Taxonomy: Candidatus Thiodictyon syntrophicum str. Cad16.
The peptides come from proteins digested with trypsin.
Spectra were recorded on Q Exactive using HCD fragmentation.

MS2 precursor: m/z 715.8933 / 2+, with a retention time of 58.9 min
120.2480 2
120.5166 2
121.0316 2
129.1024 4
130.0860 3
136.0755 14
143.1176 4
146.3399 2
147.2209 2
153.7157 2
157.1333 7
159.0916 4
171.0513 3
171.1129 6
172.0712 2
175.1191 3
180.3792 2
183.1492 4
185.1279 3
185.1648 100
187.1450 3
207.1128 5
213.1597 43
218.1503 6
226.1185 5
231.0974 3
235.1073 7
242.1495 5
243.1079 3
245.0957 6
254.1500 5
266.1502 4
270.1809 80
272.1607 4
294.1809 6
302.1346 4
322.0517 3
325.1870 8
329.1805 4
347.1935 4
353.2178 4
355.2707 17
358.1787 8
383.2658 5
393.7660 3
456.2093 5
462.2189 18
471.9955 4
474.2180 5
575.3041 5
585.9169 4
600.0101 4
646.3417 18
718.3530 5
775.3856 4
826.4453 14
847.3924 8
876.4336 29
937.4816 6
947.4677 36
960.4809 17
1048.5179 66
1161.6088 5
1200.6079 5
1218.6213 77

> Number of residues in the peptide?
Length: 14 residues.

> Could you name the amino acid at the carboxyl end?
Lysine, symbol K.

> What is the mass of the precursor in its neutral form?
Subtract 1.00728 from the m/z and multiply the result by 2: 1429.772 Da.

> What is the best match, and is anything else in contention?
VIGLTATEAIDEAK (confident)

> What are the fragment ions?
y2 218.1503, y3 347.1935, y4 462.2189, y5 575.3041, y6 646.3417, y7 775.3856, y8 876.4336, y9 947.4677, y10 1048.5179, y11 1161.6088, y12 1218.6213, b2 213.1597, b3 270.1809, b4 383.2658, y1-H2O 129.1024, y1-NH3 130.0860, y3-H2O 329.1805, y12-H2O 1200.6079, a2 185.1648, a4 355.2707, internal IG-CO 143.1176, internal AI-CO 157.1333, internal IG 171.1129, internal AI 185.1279, internal TE 231.0974, internal GLT-H2O 254.1500, internal GLT 272.1607, internal ATE 302.1346

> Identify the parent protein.
Glutamate synthase (THSYN_22505, A0A2K8UD26), residues 576 to 589.